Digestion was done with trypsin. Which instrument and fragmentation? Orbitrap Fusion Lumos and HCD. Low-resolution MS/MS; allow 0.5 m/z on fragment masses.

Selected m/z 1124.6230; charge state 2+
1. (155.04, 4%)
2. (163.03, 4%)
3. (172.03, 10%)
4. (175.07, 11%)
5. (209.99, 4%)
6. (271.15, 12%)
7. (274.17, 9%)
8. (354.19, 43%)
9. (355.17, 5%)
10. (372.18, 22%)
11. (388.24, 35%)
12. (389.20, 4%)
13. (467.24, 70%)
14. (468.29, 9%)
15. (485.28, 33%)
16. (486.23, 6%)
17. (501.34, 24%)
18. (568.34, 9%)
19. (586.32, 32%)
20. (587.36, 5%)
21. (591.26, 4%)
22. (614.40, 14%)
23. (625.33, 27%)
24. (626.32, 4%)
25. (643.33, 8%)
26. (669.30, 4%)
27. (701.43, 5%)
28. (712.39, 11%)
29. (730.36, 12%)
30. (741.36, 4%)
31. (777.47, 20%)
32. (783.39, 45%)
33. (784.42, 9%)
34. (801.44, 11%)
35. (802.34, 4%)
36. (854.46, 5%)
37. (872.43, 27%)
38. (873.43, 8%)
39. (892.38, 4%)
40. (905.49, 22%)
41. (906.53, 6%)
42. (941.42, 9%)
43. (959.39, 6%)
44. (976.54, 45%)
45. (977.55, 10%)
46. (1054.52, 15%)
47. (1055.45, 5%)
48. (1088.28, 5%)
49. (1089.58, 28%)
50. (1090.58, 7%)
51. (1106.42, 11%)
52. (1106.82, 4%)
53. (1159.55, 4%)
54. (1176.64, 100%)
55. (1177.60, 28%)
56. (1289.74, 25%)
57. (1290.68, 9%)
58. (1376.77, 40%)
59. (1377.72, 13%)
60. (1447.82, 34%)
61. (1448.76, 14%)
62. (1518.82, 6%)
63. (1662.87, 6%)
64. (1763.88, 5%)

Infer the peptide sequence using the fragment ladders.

Precursor record: m/z 1124.6230 | charge 2+ | neutral mass 2247.231 Da.

In the y series, reading runs from the C-terminus and begins at water plus a proton (19.018):
y1 175.07: +156.05 = R
y2 274.17: +99.10 = V
y3 388.24: +114.07 = N
y4 501.34: +113.10 = L/I
y5 614.40: +113.06 = L/I
y6 777.47: +163.07 = Y
y7 905.49: +128.02 = K/Q
y8 976.54: +71.05 = A
y9 1089.58: +113.04 = L/I
y10 1176.64: +87.06 = S
y11 1289.74: +113.10 = L/I
y12 1376.77: +87.03 = S
y13 1447.82: +71.05 = A
y14 1518.82: +71.00 = A
y16 1662.87: +144.05 = a gap that may be G + S (this step gives no order)
y17 1763.88: +101.01 = T
Between the last y ion and the whole peptide (MH+): 484.36 = a gap, left open

b fragments, read from the N-terminus, starting with one proton (1.007):
b(n) 172.03: +171.02 = a gap that may be G + N (this step gives no order)
b(n) 271.15: +99.12 = V
b(n) 372.18: +101.03 = T
b(n) 485.28: +113.10 = L/I
b(n) 586.32: +101.04 = T
b(n) 643.33: +57.01 = G
b(n) 730.36: +87.03 = S
b(n) 801.44: +71.08 = A
b(n) 872.43: +70.99 = A
b(n) 959.39: +86.96 = S
b(n) 1159.55: +200.16 = a gap that may be A + E, or L/I + S, or T + V (this step gives no order)

Together the steps give [171.02]VTLTGSAASLSLA(K/Q)YLLNVR, with each open stretch written as its mass. Mass does not tell L from I, so L stands for either.

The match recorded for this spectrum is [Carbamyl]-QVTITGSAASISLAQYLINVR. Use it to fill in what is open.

[Carbamyl]-Q weighs 171.064, for the gap of 171.02.
Its calculated mass is 2247.222 Da, and the precursor gives 2247.231.

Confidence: 90%
Fragment assignments: y1+ (175.07), y2+ (274.17), y3+ (388.24), y4+ (501.34), y5+ (614.40), y6+ (777.47), y7+ (905.49), y8+ (976.54), y9+ (1089.58), y10+ (1176.64), y11+ (1289.74), y12+ (1376.77), y13+ (1447.82), y14+ (1518.82), y16+ (1662.87), y17+ (1763.88), b1+ (172.03), b2+ (271.15), b3+ (372.18), b4+ (485.28), b5+ (586.32), b6+ (643.33), b7+ (730.36), b8+ (801.44), b9+ (872.43), b10+ (959.39), b12+ (1159.55), b3-H2O+ (354.19), b4-H2O+ (467.24), b5-H2O+ (568.34), b6-H2O+ (625.33), b7-H2O+ (712.39), b8-H2O+ (783.39), b9-H2O+ (854.46), b10-H2O+ (941.42), b11-H2O+ (1054.52), y3+ isotope (389.20), b4+ isotope (486.23), b5+ isotope (587.36), b8+ isotope (802.34), b9+ isotope (873.43), y7+ isotope (906.53), y8+ isotope (977.55), y9+ isotope (1090.58), y10+ isotope (1177.60), y11+ isotope (1290.68), y12+ isotope (1377.72), y13+ isotope (1448.76)